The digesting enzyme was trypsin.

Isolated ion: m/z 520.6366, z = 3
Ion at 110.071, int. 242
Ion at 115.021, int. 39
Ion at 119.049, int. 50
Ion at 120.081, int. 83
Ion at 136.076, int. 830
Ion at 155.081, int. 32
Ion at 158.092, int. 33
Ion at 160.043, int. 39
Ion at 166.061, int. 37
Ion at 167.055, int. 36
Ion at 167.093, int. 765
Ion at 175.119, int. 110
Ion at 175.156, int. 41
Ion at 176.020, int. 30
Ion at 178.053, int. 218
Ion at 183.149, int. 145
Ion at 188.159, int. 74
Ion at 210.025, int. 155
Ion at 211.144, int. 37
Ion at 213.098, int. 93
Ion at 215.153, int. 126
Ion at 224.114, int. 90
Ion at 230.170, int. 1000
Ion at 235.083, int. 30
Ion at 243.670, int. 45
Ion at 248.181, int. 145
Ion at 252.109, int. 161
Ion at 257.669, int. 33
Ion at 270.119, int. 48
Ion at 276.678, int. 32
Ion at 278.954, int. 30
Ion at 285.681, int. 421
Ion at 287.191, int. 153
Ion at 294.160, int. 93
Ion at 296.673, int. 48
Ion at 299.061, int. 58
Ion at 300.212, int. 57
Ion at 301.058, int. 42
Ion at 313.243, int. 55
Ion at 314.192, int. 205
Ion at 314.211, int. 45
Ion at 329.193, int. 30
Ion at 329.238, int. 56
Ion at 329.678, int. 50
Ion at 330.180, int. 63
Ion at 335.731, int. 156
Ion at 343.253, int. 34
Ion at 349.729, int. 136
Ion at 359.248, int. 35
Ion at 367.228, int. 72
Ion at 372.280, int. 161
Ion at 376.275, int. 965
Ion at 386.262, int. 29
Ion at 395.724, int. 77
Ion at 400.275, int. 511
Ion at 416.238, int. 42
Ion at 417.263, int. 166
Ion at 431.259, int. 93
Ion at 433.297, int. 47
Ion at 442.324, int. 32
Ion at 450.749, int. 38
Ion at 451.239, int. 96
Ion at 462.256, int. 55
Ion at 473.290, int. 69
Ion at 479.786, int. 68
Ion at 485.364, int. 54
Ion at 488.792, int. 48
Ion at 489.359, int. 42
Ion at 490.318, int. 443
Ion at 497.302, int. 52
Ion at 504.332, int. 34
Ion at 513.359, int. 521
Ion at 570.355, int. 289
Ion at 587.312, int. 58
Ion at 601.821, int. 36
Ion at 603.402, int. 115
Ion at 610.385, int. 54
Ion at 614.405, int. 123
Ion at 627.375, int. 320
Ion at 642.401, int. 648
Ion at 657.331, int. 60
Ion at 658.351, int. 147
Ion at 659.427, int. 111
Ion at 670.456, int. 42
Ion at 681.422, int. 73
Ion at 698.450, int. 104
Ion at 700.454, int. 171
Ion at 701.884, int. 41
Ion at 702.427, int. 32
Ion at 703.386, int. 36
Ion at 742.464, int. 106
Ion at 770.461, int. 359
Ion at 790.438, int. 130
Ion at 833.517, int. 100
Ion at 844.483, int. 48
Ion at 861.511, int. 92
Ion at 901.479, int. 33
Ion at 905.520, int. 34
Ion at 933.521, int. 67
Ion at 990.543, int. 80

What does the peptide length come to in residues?
Residues: 9.

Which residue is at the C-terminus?
It is lysine (K).

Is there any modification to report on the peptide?
Yes, the peptide has a TMT 6/10/11-plex tag on the N-terminus, carbamidomethylation on H8 and a TMT 6/10/11-plex tag on K9.

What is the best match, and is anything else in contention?
(+229.16)-GILEQYGH(+57.02)K(+229.16) (0.90)

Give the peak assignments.
intact tag (230.170); y1 (376.275); immonium Y (136.076); b4 (642.401); b3 (513.359); b2 (400.275); y2(2+) (285.681); b5 (770.461); y3 (627.375); y2 (570.355); immonium H (110.071); y3(2+) (314.192); a2 (372.280); internal-GH(+57.02) (252.109); b1 (287.191); y4 (790.438); a4 (614.405); a5 (742.464); y5-NH3(2+) (451.239); internal-GH(+57.02)-CO (224.114); b7 (990.543); y4(2+) (395.724); b6 (933.521); a3 (485.364); y1-NH3 (359.248); y5-NH3 (901.479)

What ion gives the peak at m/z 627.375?
Ion: y3. m/z: 627.375. Corresponds to the last 3 residues (GHK), charge 1+.

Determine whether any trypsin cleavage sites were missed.
Zero missed sites.

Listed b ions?
b1, b2, b3, b4, b5, b6 and b7.